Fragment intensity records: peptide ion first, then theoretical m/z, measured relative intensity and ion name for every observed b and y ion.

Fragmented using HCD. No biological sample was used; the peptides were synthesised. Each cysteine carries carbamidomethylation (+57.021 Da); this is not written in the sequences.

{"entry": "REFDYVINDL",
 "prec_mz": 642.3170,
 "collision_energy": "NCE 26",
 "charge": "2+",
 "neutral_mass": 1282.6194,
 "mz": [132.102,247.129,356.158,361.172,405.693,433.219,462.235,474.256,548.246,576.770,711.310,810.378,923.462,1037.505,1152.532],
 "i": [4.30,17.02,1.38,14.09,5.20,1.17,2.80,7.90,8.88,8.33,25.02,100.00,62.89,22.52,16.08],
 "ann": ["y1+","y2+","b5++","y3+","b6++","b3+","b7++","y4+","b4+","b9++","b5+","b6+","b7+","b8+","b9+"]}

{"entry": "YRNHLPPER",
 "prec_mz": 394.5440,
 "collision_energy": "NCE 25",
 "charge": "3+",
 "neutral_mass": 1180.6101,
 "mz": [175.119,249.637,286.140,304.162,342.682,391.209,401.214,434.215,498.267,571.274,611.351,684.358],
 "i": [13.17,39.77,24.19,1.63,21.28,4.13,17.99,2.58,100.00,66.55,1.83,14.48],
 "ann": ["y1+","y4++","b4++","y2+","b5++","b6++","y3+","b3+","y4+","b4+","y5+","b5+"]}

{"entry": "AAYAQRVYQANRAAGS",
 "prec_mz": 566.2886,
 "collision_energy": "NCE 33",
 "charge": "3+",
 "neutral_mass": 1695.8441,
 "mz": [106.050,143.081,163.071,234.108,305.146,306.145,331.174,380.709,461.247,462.240,469.228,575.290,596.813,646.327,660.842,661.342,696.361,696.860,732.379,760.410,767.897,774.385,777.892,796.408,813.411,923.473,937.449,1036.517,1051.532],
 "i": [3.19,14.26,2.93,0.30,0.31,7.63,2.59,0.52,1.62,0.57,0.32,6.63,8.58,16.66,36.99,27.61,97.71,63.87,2.30,3.55,2.23,10.99,100.00,2.08,15.97,1.90,6.55,2.37,0.62],
 "ann": ["y1+","b2+","y2+","y3+","y4+","b3+","b6++","b7++","y5+","b8++","y9++","y6+","y11++","y7+","y12++","b6+","y13++","b12++","b13++","b7+","b14++","y8+","y14++","b15++","y15++","b8+","y9+","y10+","b9+"]}

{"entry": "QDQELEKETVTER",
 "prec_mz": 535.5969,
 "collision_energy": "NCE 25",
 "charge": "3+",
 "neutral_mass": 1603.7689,
 "mz": [175.119,203.108,244.093,252.642,303.166,304.162,405.209,431.735,496.256,500.733,501.194,504.278,551.257,552.798,605.325,614.278,617.320,681.349,734.368,738.862,743.321,862.463],
 "i": [30.88,2.98,20.62,11.41,6.27,9.45,100.00,42.09,36.52,7.45,5.47,65.23,4.29,56.88,59.67,5.13,53.86,44.60,39.14,54.20,6.62,8.24],
 "ann": ["y1+","y3++","b2+","y4++","y5++","y2+","y3+","y7++","y8++","b8++","b4+","y4+","b9++","y9++","y5+","b5+","y10++","y11++","y6+","y12++","b6+","y7+"]}

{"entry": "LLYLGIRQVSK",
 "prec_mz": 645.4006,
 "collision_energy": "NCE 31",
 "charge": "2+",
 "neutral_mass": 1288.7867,
 "mz": [147.113,227.175,234.145,333.213,390.239,394.243,450.785,461.272,479.298,503.323,532.317,560.344,588.859,617.373,730.457,787.478,829.529,900.562,957.588,1056.656,1063.626,1143.688,1176.710],
 "i": [17.47,74.76,30.49,4.04,47.71,3.09,15.19,2.52,3.71,2.79,100.00,3.73,42.24,15.50,10.11,92.97,3.49,56.35,8.48,21.79,86.47,13.20,7.54],
 "ann": ["y1+","b2+","y2+","y3+","b3+","y7++","y8++","y4+","b8++","b4+","y9++","b5+","y10++","y5+","y6+","y7+","b7+","y8+","b8+","b9+","y9+","b10+","y10+"]}